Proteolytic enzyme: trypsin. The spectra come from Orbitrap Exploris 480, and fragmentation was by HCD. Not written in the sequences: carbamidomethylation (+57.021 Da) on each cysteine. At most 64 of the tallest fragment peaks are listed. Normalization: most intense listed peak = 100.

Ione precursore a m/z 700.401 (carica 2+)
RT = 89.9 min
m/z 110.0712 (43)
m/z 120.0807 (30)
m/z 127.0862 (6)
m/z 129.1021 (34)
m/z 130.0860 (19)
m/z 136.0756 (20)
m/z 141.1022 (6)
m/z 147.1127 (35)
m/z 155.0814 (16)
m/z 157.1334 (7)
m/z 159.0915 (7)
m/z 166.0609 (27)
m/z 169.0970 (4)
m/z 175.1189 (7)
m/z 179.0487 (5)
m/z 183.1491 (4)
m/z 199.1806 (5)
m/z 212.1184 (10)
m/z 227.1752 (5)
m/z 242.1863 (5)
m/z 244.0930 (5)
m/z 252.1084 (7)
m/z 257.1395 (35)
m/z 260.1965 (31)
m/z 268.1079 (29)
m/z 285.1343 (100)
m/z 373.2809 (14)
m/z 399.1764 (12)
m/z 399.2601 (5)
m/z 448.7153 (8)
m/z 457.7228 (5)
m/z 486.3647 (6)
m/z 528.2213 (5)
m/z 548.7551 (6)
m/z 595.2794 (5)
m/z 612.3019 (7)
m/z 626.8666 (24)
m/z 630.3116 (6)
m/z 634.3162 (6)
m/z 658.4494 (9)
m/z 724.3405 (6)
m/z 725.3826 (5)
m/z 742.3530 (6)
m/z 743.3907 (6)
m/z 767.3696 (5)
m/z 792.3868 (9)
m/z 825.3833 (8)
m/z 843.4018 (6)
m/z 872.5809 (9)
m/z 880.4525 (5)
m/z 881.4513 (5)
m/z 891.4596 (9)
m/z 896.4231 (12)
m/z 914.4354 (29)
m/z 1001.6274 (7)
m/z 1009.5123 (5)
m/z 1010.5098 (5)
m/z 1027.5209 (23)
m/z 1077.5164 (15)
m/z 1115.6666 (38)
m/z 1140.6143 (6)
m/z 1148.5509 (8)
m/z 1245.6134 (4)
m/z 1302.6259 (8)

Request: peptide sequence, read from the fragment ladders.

The precursor is at m/z 700.401, its charge is 2+, and its neutral mass is 1398.787 Da.

From the C-terminus, the y series, with water plus one proton (19.018) as its origin:
y1 147.1127: +128.0949 = K
y2 260.1965: +113.0838 = L/I
y3 373.2809: +113.0844 = L/I
y4 486.3647: +113.0838 = L/I
y6 658.4494: +172.0847 = a gap that may be A + T (this step gives no order)
y8 872.5809: +214.1315 = a gap that may be L/I + T (this step gives no order)
y9 1001.6274: +129.0465 = E
y10 1115.6666: +114.0392 = N
The gap from the last y ion to the whole peptide (MH+) is 284.13, which corresponds to a gap that may be F + H (this step gives no order)

b series read N-terminus first; origin at a proton (1.007):
b2 285.1343: +284.1270 = a gap that may be F + H (this step gives no order)
b3 399.1764: +114.0421 = N
b4 528.2213: +129.0449 = E
b6 742.3530: +214.1317 = a gap that may be L/I + T (this step gives no order)
b7 843.4018: +101.0488 = T
b8 914.4354: +71.0336 = A
b9 1027.5209: +113.0855 = L/I
b10 1140.6143: +113.0934 = L/I
From the last b ion to the whole peptide (MH+ - H2O): 241.17 = a gap that may be K + L/I (this step gives no order)

Combined: (284.1270 Da)NE(214.1317 Da)TALLLK. These steps give only the mass of each gap. L stands for leucine or isoleucine, which have the same mass.

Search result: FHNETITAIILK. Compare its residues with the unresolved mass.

284.1270 = FH (calculated 284.127)
214.1317 = TI (calculated 214.132)
Its calculated mass is 1398.787 Da, and the precursor gives 1398.787.

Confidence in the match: 99%
Peaks accounted for: 147.1127 [y1]; 260.1965 [y2]; 373.2809 [y3]; 486.3647 [y4]; 658.4494 [y6]; 872.5809 [y8]; 1001.6274 [y9]; 1115.6666 [y10]; 626.8666 [y11 2+]; 285.1343 [b2]; 399.1764 [b3]; 528.2213 [b4]; 742.3530 [b6]; 843.4018 [b7]; 914.4354 [b8]; 457.7228 [b8 2+]; 1027.5209 [b9]; 1140.6143 [b10]; 129.1021 [y1-H2O]; 130.0860 [y1-NH3]; 242.1863 [y2-H2O]; 724.3405 [b6-H2O]; 825.3833 [b7-H2O]; 896.4231 [b8-H2O]; 448.7153 [b8-H2O 2+]; 1009.5123 [b9-H2O]; 257.1395 [a2]; 199.1806 [int(II-CO)]; 227.1752 [int(II)]; 244.0930 [int(NE)]; 252.1084 [int(HN)]; 399.2601 [int(ITAI)]; 110.0712 [Imm-H]; 120.0807 [Imm-F]; 1010.5098 [b9-H2O isotope]